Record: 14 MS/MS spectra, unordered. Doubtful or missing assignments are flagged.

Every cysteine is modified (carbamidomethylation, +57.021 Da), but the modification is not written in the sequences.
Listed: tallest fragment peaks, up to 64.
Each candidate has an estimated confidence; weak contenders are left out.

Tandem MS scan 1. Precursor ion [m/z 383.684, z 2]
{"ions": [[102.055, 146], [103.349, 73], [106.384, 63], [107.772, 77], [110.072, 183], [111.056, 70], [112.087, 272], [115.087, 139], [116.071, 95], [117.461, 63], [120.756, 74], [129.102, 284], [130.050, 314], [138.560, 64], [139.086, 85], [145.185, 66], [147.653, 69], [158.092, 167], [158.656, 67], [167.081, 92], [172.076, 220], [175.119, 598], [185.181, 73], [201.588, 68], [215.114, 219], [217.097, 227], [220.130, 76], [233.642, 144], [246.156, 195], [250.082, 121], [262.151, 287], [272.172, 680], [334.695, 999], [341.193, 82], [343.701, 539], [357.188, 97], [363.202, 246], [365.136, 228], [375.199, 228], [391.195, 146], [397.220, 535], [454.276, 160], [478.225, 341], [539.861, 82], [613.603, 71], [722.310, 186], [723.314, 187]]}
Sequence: unknown
Precursor neutral mass: 765.353 Da

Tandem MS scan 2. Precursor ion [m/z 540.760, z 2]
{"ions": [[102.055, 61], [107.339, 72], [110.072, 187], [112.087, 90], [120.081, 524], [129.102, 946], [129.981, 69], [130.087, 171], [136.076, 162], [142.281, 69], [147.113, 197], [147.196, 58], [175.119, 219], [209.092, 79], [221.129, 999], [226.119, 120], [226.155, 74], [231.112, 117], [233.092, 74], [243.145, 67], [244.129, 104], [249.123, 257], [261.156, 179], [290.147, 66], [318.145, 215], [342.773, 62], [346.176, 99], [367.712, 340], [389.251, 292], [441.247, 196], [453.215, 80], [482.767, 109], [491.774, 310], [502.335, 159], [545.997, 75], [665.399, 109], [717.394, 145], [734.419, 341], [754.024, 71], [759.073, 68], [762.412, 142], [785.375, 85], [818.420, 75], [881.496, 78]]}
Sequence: TFS[+79.9663]YIKNK
Estimated confidence: very strong, 99%
Elemental formula: C47H74N11O16P; Theoretical neutral mass: 1079.5053 Da; Precursor neutral mass: 1079.505 Da
What each peak is:
| m/z | ion |
|---|---|
| 147.113 | y1+ |
| 261.156 | y2+ |
| 389.251 | y3+ |
| 502.335 | y4+ |
| 665.399 | y5+ |
| 249.123 | b2+ |
| 129.102 | y1-H2O+ |
| 130.087 | y1-NH3+ |
| 243.145 | y2-H2O+ |
| 244.129 | y2-NH3+ |
| 734.419 | y6-H3PO4+ |
| 367.712 | y6-H3PO4++ |
| 881.496 | y7-H3PO4+ |
| 441.247 | y7-H3PO4++ |
| 231.112 | b2-H2O+ |
| 318.145 | b3-H3PO4+ |
| 221.129 | a2+ |
| 491.774 | parent-H3PO4++ |
| 120.081 | imm. F |
| 136.076 | imm. Y |

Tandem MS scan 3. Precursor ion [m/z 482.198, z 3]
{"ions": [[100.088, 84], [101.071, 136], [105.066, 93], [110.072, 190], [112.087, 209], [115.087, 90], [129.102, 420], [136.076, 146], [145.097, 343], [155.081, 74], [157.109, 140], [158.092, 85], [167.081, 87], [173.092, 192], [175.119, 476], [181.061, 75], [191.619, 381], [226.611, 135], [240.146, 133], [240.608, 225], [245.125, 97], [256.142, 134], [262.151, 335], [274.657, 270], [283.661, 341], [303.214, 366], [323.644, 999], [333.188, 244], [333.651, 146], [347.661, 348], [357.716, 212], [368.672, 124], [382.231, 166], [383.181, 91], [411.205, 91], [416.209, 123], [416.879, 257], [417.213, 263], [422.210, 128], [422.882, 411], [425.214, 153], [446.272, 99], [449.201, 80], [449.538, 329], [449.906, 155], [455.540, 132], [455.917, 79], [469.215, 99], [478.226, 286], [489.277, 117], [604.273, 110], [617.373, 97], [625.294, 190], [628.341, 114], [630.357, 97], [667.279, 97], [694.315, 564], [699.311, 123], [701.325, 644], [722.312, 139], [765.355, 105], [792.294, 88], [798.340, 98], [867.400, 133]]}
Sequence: unassigned
Precursor neutral mass: 1443.572 Da

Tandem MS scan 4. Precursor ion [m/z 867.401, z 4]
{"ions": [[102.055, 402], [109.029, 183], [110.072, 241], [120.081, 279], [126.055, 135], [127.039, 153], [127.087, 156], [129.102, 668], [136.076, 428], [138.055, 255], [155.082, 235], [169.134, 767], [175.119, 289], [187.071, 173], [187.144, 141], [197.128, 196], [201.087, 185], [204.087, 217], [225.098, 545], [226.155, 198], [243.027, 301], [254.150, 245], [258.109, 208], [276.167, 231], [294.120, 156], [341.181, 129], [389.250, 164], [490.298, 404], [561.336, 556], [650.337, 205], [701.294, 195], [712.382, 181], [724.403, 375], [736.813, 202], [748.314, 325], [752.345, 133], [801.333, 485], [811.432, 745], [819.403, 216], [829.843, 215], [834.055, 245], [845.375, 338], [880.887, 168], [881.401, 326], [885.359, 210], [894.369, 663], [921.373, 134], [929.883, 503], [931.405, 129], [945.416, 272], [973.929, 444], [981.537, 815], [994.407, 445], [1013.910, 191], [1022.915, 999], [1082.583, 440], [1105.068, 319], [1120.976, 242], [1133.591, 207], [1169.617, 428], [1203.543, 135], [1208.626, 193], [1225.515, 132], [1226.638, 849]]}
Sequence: SHS[+79.9663]LSRPGPTEGDAEGEAEGPVGSTLGSYATLTR
Estimated confidence: moderate, 65%
Not ruled out: SHSLSRPGPT[+79.9663]EGDAEGEAEGPVGSTLGSYATLTR (very weak, 15%); SHSLS[+79.9663]RPGPTEGDAEGEAEGPVGSTLGSYATLTR (very weak, 15%)
Positional isomers that this scan does not fully resolve.
Precursor neutral mass: 3465.575 Da
What each peak is under the best match:
| m/z | ion |
|---|---|
| 175.119 | y1+ |
| 276.167 | y2+ |
| 389.250 | y3+ |
| 490.298 | y4+ |
| 561.336 | y5+ |
| 724.403 | y6+ |
| 811.432 | y7+ |
| 981.537 | y9+ |
| 1082.583 | y10+ |
| 1169.617 | y11+ |
| 1226.638 | y12+ |
| 225.098 | b2+ |
| 748.314 | b6+ |
| 845.375 | b7+ |
| 701.294 | b13++ |
| 736.813 | b14++ |
| 801.333 | b15++ |
| 829.843 | b16++ |
| 894.369 | b17++ |
| 929.883 | b18++ |
| 994.407 | b19++ |
| 1022.915 | b20++ |
| 1120.976 | b22++ |
| 1208.626 | y12-H2O+ |
| 294.120 | b3-H3PO4+ |
| 650.337 | b6-H3PO4+ |
| 885.359 | b8-NH3+ |
| 752.345 | b15-H3PO4++ |
| 921.373 | b18-NH3++ |
| 945.416 | b19-H3PO4++ |
| 973.929 | b20-H3PO4++ |
| 1013.910 | b20-H2O++ |
| 127.087 | int. PG-CO |
| 155.082 | int. PG |
| 169.134 | int. PV-CO |
| 187.071 | int. EG |
| 197.128 | int. PV |
| 201.087 | int. AE |
| 254.150 | int. GPV |
| 258.109 | int. AEG |
| 341.181 | int. PVGS |
| 102.055 | imm. E |
| 110.072 | imm. H |
| 136.076 | imm. Y |

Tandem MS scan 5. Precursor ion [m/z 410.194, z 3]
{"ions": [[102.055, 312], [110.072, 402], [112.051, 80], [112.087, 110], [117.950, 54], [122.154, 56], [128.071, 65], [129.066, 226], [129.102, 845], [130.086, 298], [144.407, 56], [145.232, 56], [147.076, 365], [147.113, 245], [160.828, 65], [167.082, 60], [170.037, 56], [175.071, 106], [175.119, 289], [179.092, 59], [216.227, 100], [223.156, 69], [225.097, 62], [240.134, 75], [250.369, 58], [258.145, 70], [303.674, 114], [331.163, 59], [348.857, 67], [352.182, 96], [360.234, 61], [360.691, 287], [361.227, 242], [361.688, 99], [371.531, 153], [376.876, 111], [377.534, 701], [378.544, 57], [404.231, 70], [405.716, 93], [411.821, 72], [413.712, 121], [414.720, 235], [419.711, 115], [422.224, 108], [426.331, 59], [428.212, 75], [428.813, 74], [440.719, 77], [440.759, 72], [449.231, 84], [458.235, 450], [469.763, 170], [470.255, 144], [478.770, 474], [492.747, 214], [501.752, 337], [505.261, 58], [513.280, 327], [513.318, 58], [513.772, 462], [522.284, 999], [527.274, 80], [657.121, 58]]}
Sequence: SSLSSRGT[+79.9663]PTR
Estimated confidence: weak, 55%
Not ruled out: SSLSSRGTPT[+79.9663]R (very weak, 30%); SSLS[+79.9663]SRGTPTR (very weak, 10%)
Positional isomers that this scan does not fully resolve.
Precursor neutral mass: 1227.560 Da
What each peak is under the best match:
| m/z | ion |
|---|---|
| 175.119 | y1+ |
| 175.071 | b2+ |
| 513.280 | y5-H3PO4+ |
| 422.224 | y8-H3PO4++ |
| 478.770 | y9-H3PO4++ |
| 522.284 | y10-H3PO4++ |
| 428.212 | b9-H3PO4++ |
| 147.076 | a2+ |
| 377.534 | parent-H3PO4+++ |
| 112.087 | imm. R-NH3 |

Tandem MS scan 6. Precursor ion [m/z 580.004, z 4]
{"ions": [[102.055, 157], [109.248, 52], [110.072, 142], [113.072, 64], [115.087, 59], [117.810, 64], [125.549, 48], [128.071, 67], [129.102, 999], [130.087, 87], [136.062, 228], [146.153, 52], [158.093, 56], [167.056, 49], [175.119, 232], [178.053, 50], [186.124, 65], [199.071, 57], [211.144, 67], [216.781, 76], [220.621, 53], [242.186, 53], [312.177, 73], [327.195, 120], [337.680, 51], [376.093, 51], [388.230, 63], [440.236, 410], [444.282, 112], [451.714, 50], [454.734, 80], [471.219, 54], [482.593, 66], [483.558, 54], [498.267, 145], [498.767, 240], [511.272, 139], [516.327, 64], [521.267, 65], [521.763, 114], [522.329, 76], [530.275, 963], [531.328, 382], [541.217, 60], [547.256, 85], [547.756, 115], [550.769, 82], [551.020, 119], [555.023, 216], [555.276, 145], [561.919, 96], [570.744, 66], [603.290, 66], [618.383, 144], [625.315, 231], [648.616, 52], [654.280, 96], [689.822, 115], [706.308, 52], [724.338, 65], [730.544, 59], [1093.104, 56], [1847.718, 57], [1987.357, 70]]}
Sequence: not identified
Precursor neutral mass: 2315.987 Da

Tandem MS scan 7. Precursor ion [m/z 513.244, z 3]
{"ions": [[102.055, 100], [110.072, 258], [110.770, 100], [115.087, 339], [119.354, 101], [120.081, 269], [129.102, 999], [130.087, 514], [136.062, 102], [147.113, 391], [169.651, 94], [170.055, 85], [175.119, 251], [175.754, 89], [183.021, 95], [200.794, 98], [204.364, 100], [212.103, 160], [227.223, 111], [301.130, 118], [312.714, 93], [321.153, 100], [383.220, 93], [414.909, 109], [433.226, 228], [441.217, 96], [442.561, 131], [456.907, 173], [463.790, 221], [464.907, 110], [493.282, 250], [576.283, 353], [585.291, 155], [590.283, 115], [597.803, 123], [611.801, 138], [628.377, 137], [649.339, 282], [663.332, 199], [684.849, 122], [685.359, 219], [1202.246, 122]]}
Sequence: no confident match
Precursor neutral mass: 1536.710 Da

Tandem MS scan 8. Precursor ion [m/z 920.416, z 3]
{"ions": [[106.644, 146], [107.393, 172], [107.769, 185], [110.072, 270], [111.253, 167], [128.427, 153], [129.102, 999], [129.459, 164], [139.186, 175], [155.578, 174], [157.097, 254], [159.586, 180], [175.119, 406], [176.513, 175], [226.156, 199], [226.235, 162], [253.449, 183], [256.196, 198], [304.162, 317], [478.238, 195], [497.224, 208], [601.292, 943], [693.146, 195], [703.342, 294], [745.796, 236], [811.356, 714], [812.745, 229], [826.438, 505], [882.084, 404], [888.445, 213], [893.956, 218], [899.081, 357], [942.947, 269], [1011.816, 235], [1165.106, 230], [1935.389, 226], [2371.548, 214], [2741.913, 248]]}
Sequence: no confident match
Precursor neutral mass: 2758.226 Da

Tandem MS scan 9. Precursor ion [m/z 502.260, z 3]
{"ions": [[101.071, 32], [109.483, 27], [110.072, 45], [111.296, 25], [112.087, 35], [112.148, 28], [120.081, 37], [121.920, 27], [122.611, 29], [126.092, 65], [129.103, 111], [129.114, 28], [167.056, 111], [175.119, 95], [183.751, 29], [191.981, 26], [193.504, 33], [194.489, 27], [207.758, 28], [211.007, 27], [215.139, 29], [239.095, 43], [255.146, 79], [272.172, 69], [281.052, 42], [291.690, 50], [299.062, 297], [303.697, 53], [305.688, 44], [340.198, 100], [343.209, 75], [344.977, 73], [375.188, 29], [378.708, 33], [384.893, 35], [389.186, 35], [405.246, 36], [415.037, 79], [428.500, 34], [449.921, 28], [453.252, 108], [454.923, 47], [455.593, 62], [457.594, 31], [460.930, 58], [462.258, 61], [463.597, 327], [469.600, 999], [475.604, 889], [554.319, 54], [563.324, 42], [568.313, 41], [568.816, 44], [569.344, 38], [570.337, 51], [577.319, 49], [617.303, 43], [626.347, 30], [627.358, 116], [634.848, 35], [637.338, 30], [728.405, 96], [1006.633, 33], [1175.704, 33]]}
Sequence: none found
Precursor neutral mass: 1503.758 Da

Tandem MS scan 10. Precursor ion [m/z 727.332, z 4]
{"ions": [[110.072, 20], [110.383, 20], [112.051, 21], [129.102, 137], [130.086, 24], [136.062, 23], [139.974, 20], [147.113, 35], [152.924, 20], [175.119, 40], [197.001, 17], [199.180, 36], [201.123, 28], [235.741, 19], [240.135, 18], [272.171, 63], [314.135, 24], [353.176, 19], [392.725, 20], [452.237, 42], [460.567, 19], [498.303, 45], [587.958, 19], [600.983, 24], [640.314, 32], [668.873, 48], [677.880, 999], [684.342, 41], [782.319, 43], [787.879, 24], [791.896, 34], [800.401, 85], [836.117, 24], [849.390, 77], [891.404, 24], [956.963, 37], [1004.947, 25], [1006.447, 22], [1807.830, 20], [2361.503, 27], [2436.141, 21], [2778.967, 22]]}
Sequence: none found
Precursor neutral mass: 2905.299 Da

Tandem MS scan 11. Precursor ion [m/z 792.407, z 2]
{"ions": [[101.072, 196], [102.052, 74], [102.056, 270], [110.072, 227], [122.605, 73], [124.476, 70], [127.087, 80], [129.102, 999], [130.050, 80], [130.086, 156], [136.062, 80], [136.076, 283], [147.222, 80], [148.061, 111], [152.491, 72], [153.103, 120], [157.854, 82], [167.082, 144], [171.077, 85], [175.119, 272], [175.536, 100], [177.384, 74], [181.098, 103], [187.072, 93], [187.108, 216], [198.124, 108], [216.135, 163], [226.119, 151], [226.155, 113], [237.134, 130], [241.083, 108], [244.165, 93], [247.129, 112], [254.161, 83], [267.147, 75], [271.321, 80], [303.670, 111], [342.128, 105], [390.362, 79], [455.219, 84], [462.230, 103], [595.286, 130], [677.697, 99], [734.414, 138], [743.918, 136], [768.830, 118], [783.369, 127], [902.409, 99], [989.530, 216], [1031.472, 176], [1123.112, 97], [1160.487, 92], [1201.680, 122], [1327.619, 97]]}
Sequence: unknown
Precursor neutral mass: 1582.799 Da

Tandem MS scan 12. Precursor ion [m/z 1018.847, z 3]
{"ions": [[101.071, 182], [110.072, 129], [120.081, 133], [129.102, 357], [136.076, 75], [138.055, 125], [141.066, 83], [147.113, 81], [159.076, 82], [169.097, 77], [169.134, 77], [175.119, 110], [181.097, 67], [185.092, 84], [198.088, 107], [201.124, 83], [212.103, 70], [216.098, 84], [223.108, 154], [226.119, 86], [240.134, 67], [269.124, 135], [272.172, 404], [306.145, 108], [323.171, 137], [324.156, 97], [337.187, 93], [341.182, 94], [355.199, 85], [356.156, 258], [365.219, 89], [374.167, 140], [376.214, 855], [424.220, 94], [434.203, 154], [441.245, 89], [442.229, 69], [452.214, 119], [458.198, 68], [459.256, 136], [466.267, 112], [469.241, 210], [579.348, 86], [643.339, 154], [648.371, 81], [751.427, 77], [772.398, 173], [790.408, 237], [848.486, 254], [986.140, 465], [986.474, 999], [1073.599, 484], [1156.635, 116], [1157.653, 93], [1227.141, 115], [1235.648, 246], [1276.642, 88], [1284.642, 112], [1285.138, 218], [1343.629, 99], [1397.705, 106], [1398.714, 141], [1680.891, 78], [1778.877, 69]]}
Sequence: none found
Precursor neutral mass: 3053.519 Da

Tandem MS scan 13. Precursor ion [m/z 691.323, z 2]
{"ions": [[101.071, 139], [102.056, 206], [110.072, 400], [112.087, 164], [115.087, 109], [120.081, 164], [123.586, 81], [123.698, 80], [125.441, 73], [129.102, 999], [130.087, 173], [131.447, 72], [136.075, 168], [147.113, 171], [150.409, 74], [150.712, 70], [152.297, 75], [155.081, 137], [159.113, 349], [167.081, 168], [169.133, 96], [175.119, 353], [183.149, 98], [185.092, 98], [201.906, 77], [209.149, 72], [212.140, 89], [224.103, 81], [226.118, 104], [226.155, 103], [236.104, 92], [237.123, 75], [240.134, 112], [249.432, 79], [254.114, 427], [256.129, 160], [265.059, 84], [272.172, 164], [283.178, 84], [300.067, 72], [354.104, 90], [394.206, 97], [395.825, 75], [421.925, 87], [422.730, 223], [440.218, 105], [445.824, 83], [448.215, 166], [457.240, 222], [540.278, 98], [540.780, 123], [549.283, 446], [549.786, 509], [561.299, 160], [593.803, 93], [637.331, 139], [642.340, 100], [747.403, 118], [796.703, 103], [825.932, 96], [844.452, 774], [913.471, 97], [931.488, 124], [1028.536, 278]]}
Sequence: SVS[+79.9663]PSPSVLSEGR
Estimated confidence: strong, 95%
Not ruled out: S[+79.9663]VSPSPSVLSEGR (very weak, 5%)
Positional isomers that this scan does not fully resolve.
Elemental formula: C54H93N16O24P; Theoretical neutral mass: 1380.6286 Da; Precursor neutral mass: 1380.631 Da
What each peak is under the best match:
| m/z | ion |
|---|---|
| 175.119 | y1+ |
| 448.215 | y4+ |
| 561.299 | y5+ |
| 747.403 | y7+ |
| 844.452 | y8+ |
| 422.730 | y8++ |
| 931.488 | y9+ |
| 1028.536 | y10+ |
| 354.104 | b3+ |
| 913.471 | y9-H2O+ |
| 457.240 | y9-H2O++ |
| 549.283 | y11-H3PO4++ |
| 256.129 | b3-H3PO4+ |
| 440.218 | b5-H3PO4+ |
| 159.113 | a2+ |
| 102.056 | imm. E |
| 112.087 | imm. R-NH3 |
| 549.786 | y11-H3PO4++ iso1 |

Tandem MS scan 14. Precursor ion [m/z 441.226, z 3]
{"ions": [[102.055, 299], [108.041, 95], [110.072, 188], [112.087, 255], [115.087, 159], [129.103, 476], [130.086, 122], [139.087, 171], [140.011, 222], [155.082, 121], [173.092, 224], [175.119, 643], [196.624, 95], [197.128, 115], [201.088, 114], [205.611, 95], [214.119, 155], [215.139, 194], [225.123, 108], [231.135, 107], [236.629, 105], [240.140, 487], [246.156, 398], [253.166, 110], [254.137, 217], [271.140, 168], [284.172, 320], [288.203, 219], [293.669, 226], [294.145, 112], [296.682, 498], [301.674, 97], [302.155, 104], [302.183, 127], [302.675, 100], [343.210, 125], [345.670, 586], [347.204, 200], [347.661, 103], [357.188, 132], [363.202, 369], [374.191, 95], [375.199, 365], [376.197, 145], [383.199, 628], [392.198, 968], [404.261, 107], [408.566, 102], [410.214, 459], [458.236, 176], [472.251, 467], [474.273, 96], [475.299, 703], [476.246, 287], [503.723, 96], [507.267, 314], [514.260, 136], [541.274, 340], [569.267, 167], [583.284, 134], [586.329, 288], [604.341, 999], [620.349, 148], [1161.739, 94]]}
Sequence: SPRS[+79.9663]PLEATRK
Estimated confidence: moderate, 65%
Not ruled out: S[+79.9663]PRSPLEATRK (very weak, 30%)
Positional isomers that this scan does not fully resolve.
Precursor neutral mass: 1320.656 Da
What each peak is under the best match:
| m/z | ion |
|---|---|
| 404.261 | y3+ |
| 475.299 | y4+ |
| 604.341 | y5+ |
| 302.675 | y5++ |
| 129.103 | y1-H2O+ |
| 130.086 | y1-NH3+ |
| 586.329 | y5-H2O+ |
| 293.669 | y5-H2O++ |
| 410.214 | b4-H3PO4+ |
| 205.611 | b4-H3PO4++ |
| 507.267 | b5-H3PO4+ |
| 254.137 | b5-H3PO4++ |
| 620.349 | b6-H3PO4+ |
| 375.199 | b7-H3PO4++ |
| 408.566 | parent-H3PO4+++ |
| 458.236 | int. EATR |
| 102.055 | imm. E |
| 112.087 | imm. R-NH3 |

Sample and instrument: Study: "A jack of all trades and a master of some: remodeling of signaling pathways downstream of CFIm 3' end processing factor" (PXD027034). The sample was obtained from Homo sapiens. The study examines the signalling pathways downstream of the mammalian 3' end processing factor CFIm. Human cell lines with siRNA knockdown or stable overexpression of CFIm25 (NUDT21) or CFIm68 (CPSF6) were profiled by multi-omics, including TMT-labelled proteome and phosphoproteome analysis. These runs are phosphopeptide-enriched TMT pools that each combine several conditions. Which instrument? Q Exactive HF.